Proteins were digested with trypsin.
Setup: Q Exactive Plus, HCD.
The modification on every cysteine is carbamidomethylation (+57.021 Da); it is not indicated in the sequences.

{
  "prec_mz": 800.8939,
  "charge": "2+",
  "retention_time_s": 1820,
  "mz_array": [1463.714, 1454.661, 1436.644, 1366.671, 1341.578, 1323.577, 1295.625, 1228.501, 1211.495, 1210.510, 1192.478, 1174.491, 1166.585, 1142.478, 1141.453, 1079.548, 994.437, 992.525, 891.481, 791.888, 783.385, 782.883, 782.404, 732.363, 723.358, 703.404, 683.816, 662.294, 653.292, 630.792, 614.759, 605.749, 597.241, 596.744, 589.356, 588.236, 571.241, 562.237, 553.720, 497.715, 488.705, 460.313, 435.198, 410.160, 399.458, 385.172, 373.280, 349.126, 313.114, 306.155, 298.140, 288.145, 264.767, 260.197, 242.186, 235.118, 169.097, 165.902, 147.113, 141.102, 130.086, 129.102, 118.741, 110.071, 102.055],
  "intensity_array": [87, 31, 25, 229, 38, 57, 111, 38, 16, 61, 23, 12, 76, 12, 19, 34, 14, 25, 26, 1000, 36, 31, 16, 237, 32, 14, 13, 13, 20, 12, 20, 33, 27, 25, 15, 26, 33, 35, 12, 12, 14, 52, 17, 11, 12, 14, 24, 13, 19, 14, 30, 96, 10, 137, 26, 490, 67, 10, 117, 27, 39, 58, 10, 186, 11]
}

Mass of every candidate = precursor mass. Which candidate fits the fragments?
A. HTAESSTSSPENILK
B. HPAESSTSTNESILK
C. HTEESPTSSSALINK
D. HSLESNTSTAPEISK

HPAESSTSTNESILK, choice B.

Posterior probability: 0.99
Marked peaks:
p-H2O 2+: 791.888
b(2): 235.118
y(14) 2+: 732.363
y(13): 1366.671
immonium H: 110.071
y(2): 260.197
y(1): 147.113
y(12): 1295.625
b(3)-H2O: 288.145
y(14): 1463.714
y(11): 1166.585
PA internal: 169.097
b(12)-H2O: 1210.510
y(1)-H2O: 129.102
b(13)-H2O: 1323.577
y(4): 460.313
y(1)-NH3: 130.086
b(13): 1341.578
b(12): 1228.501
b(11)-H2O 2+: 562.237
y(10): 1079.548
b(11) 2+: 571.241
b(12)-H2O 2+: 605.749
y(14)-H2O 2+: 723.358
b(14): 1454.661
PAE internal: 298.140
PA-CO internal: 141.102
y(8): 891.481
y(2)-H2O: 242.186
b(14)-H2O: 1436.644
y(9): 992.525
y(3): 373.280
b(12) 2+: 614.759
b(4): 435.198
b(12)-NH3: 1211.495
y(5): 589.356
b(10)-H2O: 994.437
b(3): 306.155
y(6): 703.404
PAES internal: 385.172
b(13)-H2O 2+: 662.294
b(10)-H2O 2+: 497.715
immonium E: 102.055